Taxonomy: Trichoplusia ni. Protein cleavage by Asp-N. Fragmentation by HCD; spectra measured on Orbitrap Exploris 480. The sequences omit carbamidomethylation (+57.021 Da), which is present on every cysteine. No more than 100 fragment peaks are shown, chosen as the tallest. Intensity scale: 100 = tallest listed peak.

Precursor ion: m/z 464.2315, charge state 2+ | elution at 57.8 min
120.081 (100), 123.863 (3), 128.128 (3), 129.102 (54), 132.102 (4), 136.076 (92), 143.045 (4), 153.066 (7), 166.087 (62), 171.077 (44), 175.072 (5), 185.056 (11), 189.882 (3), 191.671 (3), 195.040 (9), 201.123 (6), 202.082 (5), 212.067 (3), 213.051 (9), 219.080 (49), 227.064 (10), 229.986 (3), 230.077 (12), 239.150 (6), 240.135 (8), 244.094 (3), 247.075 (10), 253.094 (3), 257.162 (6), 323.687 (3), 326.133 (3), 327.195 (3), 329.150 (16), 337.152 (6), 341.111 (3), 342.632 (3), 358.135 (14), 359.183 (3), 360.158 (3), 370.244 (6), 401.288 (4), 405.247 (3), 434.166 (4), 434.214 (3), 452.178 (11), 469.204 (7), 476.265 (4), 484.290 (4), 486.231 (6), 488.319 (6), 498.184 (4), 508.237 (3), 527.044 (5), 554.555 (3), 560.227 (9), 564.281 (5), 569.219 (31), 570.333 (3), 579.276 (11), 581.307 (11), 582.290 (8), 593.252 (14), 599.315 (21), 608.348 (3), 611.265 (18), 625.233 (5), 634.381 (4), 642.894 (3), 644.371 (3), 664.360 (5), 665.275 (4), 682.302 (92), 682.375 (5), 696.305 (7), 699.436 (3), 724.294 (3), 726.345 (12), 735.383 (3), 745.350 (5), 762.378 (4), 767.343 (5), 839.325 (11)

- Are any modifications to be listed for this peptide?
  No, none to report.

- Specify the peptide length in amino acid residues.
  The peptide has 7 residues.

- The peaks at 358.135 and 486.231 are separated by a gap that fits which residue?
  Here the gap is 128.096, a match for lysine (K) with its residue mass of 128.095.

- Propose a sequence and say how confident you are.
  DNQKIYF (confidence 0.99)

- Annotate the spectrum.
  Imm-F: 120.081
Imm-Y: 136.076
y1: 166.087
b5: 599.315
y2: 329.150
b3: 358.135
b2: 230.077
b5-H2O: 581.307
b2-NH3: 213.051
b5-NH3: 582.290
b4-NH3: 469.204
b4: 486.231
internal-QKI: 370.244
a2: 202.082
b6-NH3: 745.350
b6: 762.378
internal-NQKI: 484.290
b3-NH3: 341.111
y4: 570.333
internal-KIY: 405.247
b2-H2O: 212.067

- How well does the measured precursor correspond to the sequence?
  The calculated m/z comes out at 464.2322, for an error of -1.4 ppm.

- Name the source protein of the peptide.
  DnaJ homolog subfamily A member 2-like (LOC113501015, A0A7E5WAV9), residues 221 to 227.

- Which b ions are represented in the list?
  b2, b3, b4, b5 and b6.

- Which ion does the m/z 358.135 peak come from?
  m/z 358.135, ion b3, the first 3 residues (DNQ), charge 1+.